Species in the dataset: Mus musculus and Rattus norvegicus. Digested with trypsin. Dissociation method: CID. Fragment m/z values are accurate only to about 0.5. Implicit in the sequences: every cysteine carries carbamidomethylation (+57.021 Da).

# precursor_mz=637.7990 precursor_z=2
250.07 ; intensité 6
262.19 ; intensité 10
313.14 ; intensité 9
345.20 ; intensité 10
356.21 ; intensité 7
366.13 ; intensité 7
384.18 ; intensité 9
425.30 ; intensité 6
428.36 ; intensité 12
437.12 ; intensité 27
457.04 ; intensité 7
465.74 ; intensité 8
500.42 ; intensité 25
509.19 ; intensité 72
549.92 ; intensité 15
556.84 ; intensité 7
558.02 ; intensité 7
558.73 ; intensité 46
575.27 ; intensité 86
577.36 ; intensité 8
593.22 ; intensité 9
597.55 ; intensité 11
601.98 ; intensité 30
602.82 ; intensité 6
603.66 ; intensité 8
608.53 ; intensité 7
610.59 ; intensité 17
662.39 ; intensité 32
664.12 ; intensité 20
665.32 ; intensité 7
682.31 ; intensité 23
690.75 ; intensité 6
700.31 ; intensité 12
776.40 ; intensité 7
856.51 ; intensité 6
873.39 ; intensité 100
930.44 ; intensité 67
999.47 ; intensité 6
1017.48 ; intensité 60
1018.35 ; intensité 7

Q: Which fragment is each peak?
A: 262.19 [y2], 575.27 [y5], 662.39 [y6], 776.40 [y7], 873.39 [y8], 437.12 [y8 2+], 930.44 [y9], 465.74 [y9 2+], 1017.48 [y10], 509.19 [y10 2+], 558.73 [y11 2+], 345.20 [b4], 700.31 [b8], 428.36 [y8-H2O 2+], 999.47 [y10-H2O], 500.42 [y10-H2O 2+], 549.92 [y11-H2O 2+], 384.18 [b5-H2O], 682.31 [b8-H2O], 1018.35 [y10 M+1]

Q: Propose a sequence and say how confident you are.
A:
1. ASVSGPNSPSESR 99%

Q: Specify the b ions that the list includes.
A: b4 and b8.

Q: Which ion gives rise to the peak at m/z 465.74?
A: Peak at m/z 465.74, assigned y9 2+: the last 9 residues (GPNSPSESR), charge 2+.

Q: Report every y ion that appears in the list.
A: y2, y5, y6, y7, y8, y9, y10 and y11.